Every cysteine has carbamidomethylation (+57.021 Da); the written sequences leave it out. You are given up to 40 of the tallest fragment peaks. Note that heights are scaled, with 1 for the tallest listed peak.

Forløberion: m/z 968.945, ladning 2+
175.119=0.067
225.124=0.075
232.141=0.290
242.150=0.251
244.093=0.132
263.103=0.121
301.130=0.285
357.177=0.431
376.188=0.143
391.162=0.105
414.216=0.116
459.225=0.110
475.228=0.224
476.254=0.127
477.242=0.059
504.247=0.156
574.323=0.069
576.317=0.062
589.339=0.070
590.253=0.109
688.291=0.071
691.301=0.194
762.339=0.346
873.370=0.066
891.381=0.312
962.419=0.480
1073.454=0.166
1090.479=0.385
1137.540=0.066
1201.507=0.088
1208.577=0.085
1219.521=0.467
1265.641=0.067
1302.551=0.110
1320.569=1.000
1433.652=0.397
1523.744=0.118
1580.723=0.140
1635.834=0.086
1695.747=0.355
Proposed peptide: LQDFLTEQAEATDQDGR - secure
Modified residues: none; Formula: C80H125N23O33; Bond coverage: 14 of 16; Protein match: Acyl-CoA dehydrogenase YdbM (ydbM, A0ABY3ZDR6); Taxon: Streptomyces rimosus; Residues the ladder does not order: L1-Q2, Q14-D15
Fragment matches: y1 = 175.119, b2-NH3 = 225.124, y2 = 232.141, b2 = 242.150, internal QD = 244.093, internal DF = 263.103, b3 = 357.177, internal DFL = 376.188, internal QDF = 391.162, y4 = 475.228, a4 = 476.254, b4 = 504.247, y5 = 590.253, y6 = 691.301, y7 = 762.339, y8-H2O = 873.370, y8 = 891.381, y9 = 962.419, y10-NH3 = 1073.454, y10 = 1090.479, y11-H2O = 1201.507, y11 = 1219.521, y12-H2O = 1302.551, y12 = 1320.569, y13 = 1433.652, y14 = 1580.723, y15 = 1695.747

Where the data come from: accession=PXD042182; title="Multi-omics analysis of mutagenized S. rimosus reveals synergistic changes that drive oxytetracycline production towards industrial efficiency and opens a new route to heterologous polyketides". Origin (species): Streptomyces rimosus subsp. rimosus. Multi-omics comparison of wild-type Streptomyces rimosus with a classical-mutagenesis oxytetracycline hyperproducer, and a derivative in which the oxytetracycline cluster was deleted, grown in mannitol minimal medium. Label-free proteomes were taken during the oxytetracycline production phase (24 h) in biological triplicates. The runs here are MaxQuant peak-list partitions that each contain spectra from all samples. Sample conditions: material: cells. Protease used: trypsin. Analysis was carried out on Q Exactive HF. Note that fragments of known charge are reported as if singly charged.